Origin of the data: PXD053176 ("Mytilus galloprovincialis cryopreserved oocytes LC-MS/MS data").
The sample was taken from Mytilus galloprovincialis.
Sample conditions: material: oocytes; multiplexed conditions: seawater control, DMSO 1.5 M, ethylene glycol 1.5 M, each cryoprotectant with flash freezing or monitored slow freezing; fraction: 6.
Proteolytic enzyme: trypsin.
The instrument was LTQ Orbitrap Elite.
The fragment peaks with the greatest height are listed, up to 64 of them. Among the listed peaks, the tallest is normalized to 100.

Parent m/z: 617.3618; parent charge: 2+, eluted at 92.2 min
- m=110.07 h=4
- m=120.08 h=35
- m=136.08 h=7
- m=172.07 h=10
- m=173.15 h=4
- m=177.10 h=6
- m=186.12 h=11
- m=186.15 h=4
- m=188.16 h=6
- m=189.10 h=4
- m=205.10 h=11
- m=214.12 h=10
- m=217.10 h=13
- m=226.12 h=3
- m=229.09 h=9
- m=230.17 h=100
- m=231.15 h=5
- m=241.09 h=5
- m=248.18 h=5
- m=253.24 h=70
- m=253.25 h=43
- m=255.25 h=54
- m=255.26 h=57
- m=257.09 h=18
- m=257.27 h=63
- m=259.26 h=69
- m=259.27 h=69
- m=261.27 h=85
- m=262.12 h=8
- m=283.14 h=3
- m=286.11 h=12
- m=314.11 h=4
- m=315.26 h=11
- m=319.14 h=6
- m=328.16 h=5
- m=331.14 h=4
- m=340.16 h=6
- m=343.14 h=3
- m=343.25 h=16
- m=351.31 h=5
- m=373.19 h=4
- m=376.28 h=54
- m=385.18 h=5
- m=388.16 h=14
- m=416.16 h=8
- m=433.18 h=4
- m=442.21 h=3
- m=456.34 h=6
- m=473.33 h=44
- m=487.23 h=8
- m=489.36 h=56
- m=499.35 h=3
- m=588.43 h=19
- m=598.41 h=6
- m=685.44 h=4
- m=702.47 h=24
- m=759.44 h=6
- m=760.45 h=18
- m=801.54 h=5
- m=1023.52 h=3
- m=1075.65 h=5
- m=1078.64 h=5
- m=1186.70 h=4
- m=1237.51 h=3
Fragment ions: 376.28 y1, 489.36 y2, 588.43 y3, 702.47 y4, 801.54 y5, 205.10 b2, 262.12 b3, 319.14 b4, 433.18 b5, 685.44 y4-NH3, 416.16 b5-NH3, 177.10 a2, 172.07 int(GGG), 229.09 int(GGN), 286.11 int(GGGN), 328.16 int(NVN), 385.18 int(GNVN), 120.08 imm(F), 230.17 cleaved tag
Top candidate: FGGGNVNVLK(tmt) (0.99)
Elemental formula: C53[13C]4H93N14[15N]O15
Monoisotopic mass: 1232.7080 Da
Protein match: Trifunctional enzyme subunit alpha, mitochondrial (MGAL_10B033388, A0A8B6CMG1)
Protein positions: 612-621
Observed mass: 1232.709 Da